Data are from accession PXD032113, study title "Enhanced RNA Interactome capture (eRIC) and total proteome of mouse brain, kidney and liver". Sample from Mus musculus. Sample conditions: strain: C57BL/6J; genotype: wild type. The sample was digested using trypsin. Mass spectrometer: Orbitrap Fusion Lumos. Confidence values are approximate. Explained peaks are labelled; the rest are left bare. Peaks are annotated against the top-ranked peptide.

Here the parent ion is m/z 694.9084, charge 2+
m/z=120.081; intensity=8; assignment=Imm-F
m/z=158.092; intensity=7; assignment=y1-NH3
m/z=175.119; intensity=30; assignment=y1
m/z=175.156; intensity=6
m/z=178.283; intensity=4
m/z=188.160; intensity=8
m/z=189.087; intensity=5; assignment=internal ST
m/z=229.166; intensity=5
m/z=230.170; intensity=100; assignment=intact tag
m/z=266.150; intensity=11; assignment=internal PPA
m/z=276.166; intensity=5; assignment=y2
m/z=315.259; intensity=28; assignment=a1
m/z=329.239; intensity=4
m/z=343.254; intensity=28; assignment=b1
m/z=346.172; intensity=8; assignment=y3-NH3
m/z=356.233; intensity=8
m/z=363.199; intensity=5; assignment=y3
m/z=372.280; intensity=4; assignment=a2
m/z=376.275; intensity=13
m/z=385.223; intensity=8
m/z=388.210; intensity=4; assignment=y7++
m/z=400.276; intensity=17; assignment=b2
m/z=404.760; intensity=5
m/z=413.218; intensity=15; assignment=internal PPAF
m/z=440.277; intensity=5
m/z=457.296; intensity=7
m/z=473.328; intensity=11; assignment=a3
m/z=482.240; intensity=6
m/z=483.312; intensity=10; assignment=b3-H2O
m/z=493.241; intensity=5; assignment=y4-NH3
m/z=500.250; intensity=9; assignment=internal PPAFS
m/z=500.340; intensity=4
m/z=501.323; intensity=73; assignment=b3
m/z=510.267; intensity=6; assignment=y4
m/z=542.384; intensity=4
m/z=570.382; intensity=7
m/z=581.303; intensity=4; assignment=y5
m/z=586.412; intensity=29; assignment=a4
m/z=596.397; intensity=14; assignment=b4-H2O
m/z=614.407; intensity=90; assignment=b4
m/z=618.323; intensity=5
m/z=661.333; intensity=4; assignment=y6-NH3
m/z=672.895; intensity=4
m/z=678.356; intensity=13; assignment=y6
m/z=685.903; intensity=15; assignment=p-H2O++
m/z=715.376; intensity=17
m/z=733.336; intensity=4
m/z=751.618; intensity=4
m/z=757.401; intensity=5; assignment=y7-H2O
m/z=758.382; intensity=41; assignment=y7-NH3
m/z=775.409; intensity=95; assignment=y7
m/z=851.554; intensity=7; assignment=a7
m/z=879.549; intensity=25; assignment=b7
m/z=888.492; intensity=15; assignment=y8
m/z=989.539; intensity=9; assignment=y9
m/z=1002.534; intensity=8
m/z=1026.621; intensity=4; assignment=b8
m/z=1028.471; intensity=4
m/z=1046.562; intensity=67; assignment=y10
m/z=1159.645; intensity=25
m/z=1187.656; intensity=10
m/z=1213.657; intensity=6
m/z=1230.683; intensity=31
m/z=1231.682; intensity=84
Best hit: [TMT6plex]-LGTLPPAFSTR - very strong
Theoretical neutral mass: 1387.8026 Da; Error: -0.3 ppm; Bond coverage: 10 of 10; Source protein: Staphylococcal nuclease domain-containing protein 1 (Snd1, Q78PY7); Taxon: Mus musculus; Measured neutral mass: 1387.802 Da